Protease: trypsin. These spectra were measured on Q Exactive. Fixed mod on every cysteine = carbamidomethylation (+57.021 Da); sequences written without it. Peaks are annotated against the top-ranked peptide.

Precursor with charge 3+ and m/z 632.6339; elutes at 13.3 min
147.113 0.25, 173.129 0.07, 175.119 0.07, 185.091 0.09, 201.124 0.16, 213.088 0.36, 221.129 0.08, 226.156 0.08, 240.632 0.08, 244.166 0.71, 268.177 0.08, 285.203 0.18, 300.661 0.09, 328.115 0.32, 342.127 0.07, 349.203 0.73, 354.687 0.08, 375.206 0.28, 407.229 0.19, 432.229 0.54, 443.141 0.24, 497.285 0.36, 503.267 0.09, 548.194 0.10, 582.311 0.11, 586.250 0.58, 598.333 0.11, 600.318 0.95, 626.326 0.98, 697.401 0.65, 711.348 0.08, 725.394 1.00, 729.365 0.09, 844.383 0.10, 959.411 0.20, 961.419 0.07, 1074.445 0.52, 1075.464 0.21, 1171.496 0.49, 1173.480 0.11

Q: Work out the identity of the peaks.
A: [(147.113, "y1"), (185.091, "internal PD-CO"), (213.088, "internal PD"), (240.632, "b4-NH3++"), (268.177, "b2-NH3"), (285.203, "b2"), (300.661, "y6++"), (328.115, "internal PDD"), (342.127, "internal PDE"), (354.687, "b6-NH3++"), (375.206, "y3"), (432.229, "y4"), (443.141, "internal PDDD"), (497.285, "b4"), (503.267, "y5"), (586.250, "y11++"), (598.333, "a5"), (600.318, "y6"), (626.326, "b5"), (697.401, "a6"), (711.348, "y7-H2O"), (725.394, "b6"), (729.365, "y7"), (844.383, "y8"), (959.411, "y9"), (1074.445, "y10"), (1171.496, "y11")]

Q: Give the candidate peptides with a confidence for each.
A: KRPDEVPDDDEPAGPMK, very high

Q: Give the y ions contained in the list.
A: y1, y3, y4, y5, y6, y7, y8, y9, y10 and y11.